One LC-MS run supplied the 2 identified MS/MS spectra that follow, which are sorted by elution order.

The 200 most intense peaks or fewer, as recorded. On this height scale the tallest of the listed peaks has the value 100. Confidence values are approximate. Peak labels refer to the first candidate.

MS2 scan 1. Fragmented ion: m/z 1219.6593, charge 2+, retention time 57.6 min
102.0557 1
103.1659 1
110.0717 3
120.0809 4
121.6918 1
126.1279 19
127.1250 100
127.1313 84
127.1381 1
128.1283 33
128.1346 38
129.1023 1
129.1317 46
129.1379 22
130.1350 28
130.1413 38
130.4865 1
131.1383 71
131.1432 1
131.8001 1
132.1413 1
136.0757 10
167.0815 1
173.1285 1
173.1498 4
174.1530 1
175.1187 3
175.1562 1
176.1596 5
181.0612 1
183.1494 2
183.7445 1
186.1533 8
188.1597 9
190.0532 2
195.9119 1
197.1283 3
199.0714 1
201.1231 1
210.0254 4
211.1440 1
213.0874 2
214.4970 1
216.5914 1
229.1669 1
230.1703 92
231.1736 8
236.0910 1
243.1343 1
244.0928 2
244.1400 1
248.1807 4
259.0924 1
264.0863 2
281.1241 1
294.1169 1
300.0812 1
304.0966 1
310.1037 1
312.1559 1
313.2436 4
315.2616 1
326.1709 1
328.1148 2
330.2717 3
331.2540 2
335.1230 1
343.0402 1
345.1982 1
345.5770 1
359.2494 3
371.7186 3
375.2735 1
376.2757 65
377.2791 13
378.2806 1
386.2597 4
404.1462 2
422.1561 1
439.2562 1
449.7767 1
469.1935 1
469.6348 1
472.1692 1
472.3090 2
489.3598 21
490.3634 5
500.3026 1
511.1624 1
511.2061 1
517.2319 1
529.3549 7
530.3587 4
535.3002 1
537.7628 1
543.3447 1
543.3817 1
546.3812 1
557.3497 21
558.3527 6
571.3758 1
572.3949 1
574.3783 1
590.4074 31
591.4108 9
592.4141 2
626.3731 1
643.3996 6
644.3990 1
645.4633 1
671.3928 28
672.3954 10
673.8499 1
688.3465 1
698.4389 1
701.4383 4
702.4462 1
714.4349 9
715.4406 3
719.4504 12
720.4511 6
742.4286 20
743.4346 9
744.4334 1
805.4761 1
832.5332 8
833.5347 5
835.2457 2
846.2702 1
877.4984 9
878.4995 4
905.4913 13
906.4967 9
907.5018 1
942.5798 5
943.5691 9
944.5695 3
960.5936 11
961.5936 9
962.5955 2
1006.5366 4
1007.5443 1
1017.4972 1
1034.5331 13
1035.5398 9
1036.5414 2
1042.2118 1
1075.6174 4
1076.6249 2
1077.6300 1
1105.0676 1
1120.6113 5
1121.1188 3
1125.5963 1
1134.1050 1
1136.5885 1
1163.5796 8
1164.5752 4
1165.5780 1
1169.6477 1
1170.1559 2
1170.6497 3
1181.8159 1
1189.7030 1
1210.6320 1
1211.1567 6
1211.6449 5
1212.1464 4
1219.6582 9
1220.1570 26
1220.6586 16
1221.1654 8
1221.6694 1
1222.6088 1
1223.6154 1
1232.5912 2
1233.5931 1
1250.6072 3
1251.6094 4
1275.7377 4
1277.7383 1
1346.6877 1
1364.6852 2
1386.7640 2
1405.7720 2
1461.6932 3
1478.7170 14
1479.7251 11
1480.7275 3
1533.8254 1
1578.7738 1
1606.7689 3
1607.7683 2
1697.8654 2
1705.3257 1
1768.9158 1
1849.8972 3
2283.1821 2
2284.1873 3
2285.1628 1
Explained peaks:
y1 376.2757
y2 489.3598
y3 590.4074
y4 719.4504
y5 832.5332
y6 960.5936
y7 1075.6174
y9 1275.7377
y11 1533.8254
b2 557.3497
b3 671.3928
b4 742.4286
b5 905.4913
b6 1034.5331
b7 1163.5796
b8 1250.6072
b10 1478.7170
b11 1606.7689
y1-NH3 359.2494
y3-H2O 572.3949
y4-H2O 701.4383
y6-H2O 942.5798
y6-NH3 943.5691
y10-H2O 1386.7640
b8-H2O 1232.5912
b10-NH3 1461.6932
a2 529.3549
a3 643.3996
a4 714.4349
a5 877.4984
a6 1006.5366
a8 1222.6088
p++ 1219.6582
int(SL-CO) 173.1285
int(SL) 201.1231
int(LE) 243.1343
int(DQ) 244.0928
int(EE) 259.0924
int(YEE-H2O) 404.1462
int(YEE) 422.1561
imm E 102.0557
imm Y 136.0757
tag ion 230.1703
reporter 126.1279
reporter 127.1250
reporter 127.1313
reporter 127.1381
reporter 128.1283
reporter 128.1346
reporter 129.1317
reporter 129.1379
reporter 130.1350
reporter 130.1413
reporter 131.1383
reporter 131.1432
reporter isotope 132.1413
tag ion isotope 231.1736
y1 isotope 377.2791
y1 2nd isotope 378.2806
y2 isotope 490.3634
a2 isotope 530.3587
b2 isotope 558.3527
y3 isotope 591.4108
y3 2nd isotope 592.4141
a3 isotope 644.3990
b3 isotope 672.3954
y4-H2O isotope 702.4462
a4 isotope 715.4406
y4 isotope 720.4511
b4 isotope 743.4346
b4 2nd isotope 744.4334
y5 isotope 833.5347
a5 isotope 878.4995
b5 isotope 906.4967
b5 2nd isotope 907.5018
y6-NH3 isotope 944.5695
y6 isotope 961.5936
y6 2nd isotope 962.5955
a6 isotope 1007.5443
b6 isotope 1035.5398
b6 2nd isotope 1036.5414
y7 isotope 1076.6249
y7 2nd isotope 1077.6300
b7 isotope 1164.5752
b7 2nd isotope 1165.5780
p++ isotope 1220.1570
p++ 2nd isotope 1220.6586
p++ 3rd isotope 1221.1654
a8 isotope 1223.6154
b8-H2O isotope 1233.5931
b8 isotope 1251.6094
b10 isotope 1479.7251
b10 2nd isotope 1480.7275
b11 isotope 1607.7683
Peptide: (+229.16)-VK(+100.02)NAYEESLDQLETLK(+229.16) 0.90
Explained intensity: 86%
Bond coverage: 14 of 15
Measured neutral mass: 2437.304 Da

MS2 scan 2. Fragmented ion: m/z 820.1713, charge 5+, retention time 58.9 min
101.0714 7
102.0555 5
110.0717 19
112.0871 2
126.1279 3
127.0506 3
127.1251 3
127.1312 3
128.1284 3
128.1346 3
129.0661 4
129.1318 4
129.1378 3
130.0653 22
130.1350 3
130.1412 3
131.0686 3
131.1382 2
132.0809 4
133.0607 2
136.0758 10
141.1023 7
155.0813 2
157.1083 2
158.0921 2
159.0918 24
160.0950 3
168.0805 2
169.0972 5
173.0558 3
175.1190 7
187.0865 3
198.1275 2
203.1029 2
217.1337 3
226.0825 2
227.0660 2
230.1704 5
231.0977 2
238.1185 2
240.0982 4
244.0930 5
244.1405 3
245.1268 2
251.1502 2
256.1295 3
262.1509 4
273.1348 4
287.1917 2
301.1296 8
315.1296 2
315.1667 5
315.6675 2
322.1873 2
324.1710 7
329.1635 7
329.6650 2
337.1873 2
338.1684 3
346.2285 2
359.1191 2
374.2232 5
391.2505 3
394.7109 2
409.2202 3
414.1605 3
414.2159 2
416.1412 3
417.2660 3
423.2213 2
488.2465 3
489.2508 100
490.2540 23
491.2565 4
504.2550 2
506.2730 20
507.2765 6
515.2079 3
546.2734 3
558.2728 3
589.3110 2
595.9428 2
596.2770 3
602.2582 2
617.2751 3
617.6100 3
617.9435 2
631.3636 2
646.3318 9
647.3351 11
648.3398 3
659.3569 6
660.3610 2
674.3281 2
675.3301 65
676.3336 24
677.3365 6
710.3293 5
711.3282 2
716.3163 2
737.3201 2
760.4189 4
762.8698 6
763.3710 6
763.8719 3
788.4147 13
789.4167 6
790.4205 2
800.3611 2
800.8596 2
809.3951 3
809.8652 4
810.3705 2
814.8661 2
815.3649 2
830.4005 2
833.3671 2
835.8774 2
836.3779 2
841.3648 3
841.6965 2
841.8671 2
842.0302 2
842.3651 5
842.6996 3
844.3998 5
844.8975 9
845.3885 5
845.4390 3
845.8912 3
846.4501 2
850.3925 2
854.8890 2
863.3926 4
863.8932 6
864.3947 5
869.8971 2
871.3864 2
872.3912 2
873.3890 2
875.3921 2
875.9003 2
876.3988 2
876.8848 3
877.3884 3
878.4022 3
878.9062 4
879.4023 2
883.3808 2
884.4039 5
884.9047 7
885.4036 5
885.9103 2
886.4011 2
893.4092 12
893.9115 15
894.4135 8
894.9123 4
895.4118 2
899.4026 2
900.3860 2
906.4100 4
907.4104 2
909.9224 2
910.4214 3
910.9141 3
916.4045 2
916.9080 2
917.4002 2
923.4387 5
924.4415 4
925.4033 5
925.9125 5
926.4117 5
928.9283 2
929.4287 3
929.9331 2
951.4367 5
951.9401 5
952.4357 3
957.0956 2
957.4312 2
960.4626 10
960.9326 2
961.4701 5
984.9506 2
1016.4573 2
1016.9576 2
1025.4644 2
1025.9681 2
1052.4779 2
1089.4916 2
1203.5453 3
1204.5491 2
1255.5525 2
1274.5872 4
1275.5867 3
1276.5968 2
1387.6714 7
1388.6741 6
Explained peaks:
y1 175.1190
y2 262.1509
y3 409.2202
y4 506.2730
y6 710.3293
y7 873.3890
y14++ 841.3648
y15++ 876.8848
y16++ 925.4033
y17++ 960.9326
b1 287.1917
b2 374.2232
b3 489.2508
b4 675.3301
b5 788.4147
b6 845.4390
b7 960.4626
b9 1203.5453
b10 1274.5872
b11 1387.6714
b12++ 762.8698
b13++ 844.3998
b14++ 909.9224
y1-H2O 157.1083
y1-NH3 158.0921
y2-H2O 244.1405
y2-NH3 245.1268
y5-CH4SO 589.3110
y6-CH4SO 646.3318
y7-CH4SO 809.3951
y8-CH4SO 923.4387
y9-CH4SO 1052.4779
y16-CH4SO++ 893.4092
y16-H2O++ 916.4045
y17-CH4SO++ 928.9283
b15-H2O++ 951.4367
b16-NH3++ 1016.4573
a2 346.2285
a4 647.3351
a5 760.4189
int(AP-CO) 141.1023
int(AP) 169.0972
int(GD) 173.0558
int(TE-CO) 203.1029
int(TE) 231.0977
int(PAS-H2O) 238.1185
int(DQ) 244.0930
int(IH) 251.1502
int(PAS) 256.1295
int(HY-CO) 273.1348
int(HY) 301.1296
int(QDA) 315.1296
int(AIH) 322.1873
int(DQD) 359.1191
int(IHY) 414.2159
int(GDQD) 416.1412
imm Q 101.0714
imm E 102.0555
imm H 110.0717
imm R-NH3 112.0871
imm Y 136.0758
imm W 159.0918
tag ion 230.1704
reporter 126.1279
reporter 127.1251
reporter 127.1312
reporter 128.1284
reporter 128.1346
reporter 129.1318
reporter 129.1378
reporter 130.1350
reporter 130.1412
reporter 131.1382
imm W isotope 160.0950
b3 isotope 490.2540
b3 2nd isotope 491.2565
y4 isotope 507.2765
a4 isotope 648.3398
b4 isotope 676.3336
b4 2nd isotope 677.3365
y6 isotope 711.3282
b12++ isotope 763.3710
b12++ 2nd isotope 763.8719
b5 isotope 789.4167
b5 2nd isotope 790.4205
y14++ isotope 841.8671
b13++ isotope 844.8975
y15++ isotope 877.3884
y16-CH4SO++ isotope 893.9115
y16-CH4SO++ 2nd isotope 894.4135
y16-CH4SO++ 3rd isotope 894.9123
b14++ isotope 910.4214
y16-H2O++ isotope 916.9080
y8-CH4SO isotope 924.4415
y16++ isotope 925.9125
y16++ 2nd isotope 926.4117
y17-CH4SO++ isotope 929.4287
y17-CH4SO++ 2nd isotope 929.9331
b15-H2O++ isotope 951.9401
b15-H2O++ 2nd isotope 952.4357
b7 isotope 961.4701
b16-NH3++ isotope 1016.9576
b9 isotope 1204.5491
b10 isotope 1275.5867
b10 2nd isotope 1276.5968
b11 isotope 1388.6741
Peptide: (+229.16)-GSDWLGDQDAIHYMTEQAPASVVELENYGM(+15.99)PFSR with a calcium ion in place of two protons (+37.947 Da) (unlocalised) 0.90
Measured neutral mass: 4095.820 Da

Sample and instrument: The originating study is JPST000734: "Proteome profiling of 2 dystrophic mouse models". Organism of origin: Mus musculus. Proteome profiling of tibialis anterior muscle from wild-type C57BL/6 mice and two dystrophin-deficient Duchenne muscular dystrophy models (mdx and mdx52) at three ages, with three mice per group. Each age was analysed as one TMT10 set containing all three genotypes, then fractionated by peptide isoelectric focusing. Conditions of this sample: strain: C57BL/6 background; material: tibialis anterior muscle; health: mixed: healthy and Duchenne muscular dystrophy models; multiplexed genotypes: wild type, mdx, mdx52 (3 mice each); fraction: IEF fraction 13. Proteins were subjected to digestion with trypsin. Which instrument and fragmentation? Q Exactive and HCD.